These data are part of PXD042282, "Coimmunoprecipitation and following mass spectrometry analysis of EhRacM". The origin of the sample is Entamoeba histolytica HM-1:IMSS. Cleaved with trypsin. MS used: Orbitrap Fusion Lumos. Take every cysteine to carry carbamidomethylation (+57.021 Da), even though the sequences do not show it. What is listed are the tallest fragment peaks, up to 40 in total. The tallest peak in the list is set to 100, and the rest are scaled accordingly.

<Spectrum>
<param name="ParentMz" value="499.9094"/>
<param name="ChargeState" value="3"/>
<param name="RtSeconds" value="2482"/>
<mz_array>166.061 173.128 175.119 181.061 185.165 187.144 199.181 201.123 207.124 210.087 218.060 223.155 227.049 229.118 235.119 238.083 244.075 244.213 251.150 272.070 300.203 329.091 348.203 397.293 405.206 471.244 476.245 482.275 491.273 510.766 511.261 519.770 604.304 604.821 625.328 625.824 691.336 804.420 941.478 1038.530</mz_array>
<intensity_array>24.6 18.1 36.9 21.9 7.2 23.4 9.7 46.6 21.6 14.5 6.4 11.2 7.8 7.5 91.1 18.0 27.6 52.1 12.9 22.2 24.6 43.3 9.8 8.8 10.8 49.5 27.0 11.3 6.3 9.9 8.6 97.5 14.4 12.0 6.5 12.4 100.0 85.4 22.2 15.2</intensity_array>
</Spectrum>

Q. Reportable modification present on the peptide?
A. No, there is none to report.

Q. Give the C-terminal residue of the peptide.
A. Arginine, symbol R.

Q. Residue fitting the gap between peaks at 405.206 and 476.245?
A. The gap comes to 71.039. The residue that fits is alanine (A), residue mass 71.037.

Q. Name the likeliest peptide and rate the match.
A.
1. ECGLPHISQATER, near certain, 99%

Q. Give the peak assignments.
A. internal IS-CO at 173.128; y1 at 175.119; internal IS at 201.123; internal PH-CO at 207.124; internal CG at 218.060; internal HI-CO at 223.155; internal PH at 235.119; internal HI at 251.150; b2-H2O at 272.070; b3-H2O at 329.091; internal LPH at 348.203; y3 at 405.206; y8++ at 471.244; y4 at 476.245; y9-H2O++ at 510.766; y9-NH3++ at 511.261; y9++ at 519.770; y5 at 604.304; y11++ at 604.821; y6 at 691.336; y7 at 804.420; y8 at 941.478; y9 at 1038.530

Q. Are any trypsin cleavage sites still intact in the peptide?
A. No, none.